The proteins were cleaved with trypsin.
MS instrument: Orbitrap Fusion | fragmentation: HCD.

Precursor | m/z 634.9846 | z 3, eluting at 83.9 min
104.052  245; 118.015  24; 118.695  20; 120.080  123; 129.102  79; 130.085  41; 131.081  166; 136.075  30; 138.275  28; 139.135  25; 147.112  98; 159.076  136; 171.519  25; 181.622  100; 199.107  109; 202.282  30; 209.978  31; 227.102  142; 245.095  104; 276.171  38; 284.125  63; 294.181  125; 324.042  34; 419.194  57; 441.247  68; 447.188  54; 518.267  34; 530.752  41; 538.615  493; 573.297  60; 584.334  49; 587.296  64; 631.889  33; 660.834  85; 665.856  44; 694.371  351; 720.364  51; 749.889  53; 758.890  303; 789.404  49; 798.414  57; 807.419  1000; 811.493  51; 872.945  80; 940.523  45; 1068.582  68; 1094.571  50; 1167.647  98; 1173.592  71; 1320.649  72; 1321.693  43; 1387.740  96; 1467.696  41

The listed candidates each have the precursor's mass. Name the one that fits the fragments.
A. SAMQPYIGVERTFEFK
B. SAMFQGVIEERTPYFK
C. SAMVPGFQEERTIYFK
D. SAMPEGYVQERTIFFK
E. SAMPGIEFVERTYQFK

SAMPEGYVQERTIFFK, labeled D.

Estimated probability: 99%
Peak annotations: y(13) 2+ at 807.419, y(13) 3+ at 538.615, y(11) 2+ at 694.371, y(12) 2+ at 758.890, M immonium at 104.052, a(2) at 131.081, internal PE at 227.102, b(2) at 159.076, y(2) at 294.181, F immonium at 120.080, internal PE-CO at 199.107, y(1) at 147.112, y(9) at 1167.647, y(11) at 1387.740, y(14) 2+ at 872.945, y(1)-H2O at 129.102, y(3) at 441.247, y(8) at 1068.582, internal PEG at 284.125, y(13)-H2O 2+ at 798.414, internal PEGY at 447.188, y(12)-H2O 2+ at 749.889, y(6) at 811.493, y(9) 2+ at 584.334, y(7) at 940.523, y(10) 2+ at 665.856, y(1)-NH3 at 130.085, y(2)-H2O at 276.171, Y immonium at 136.075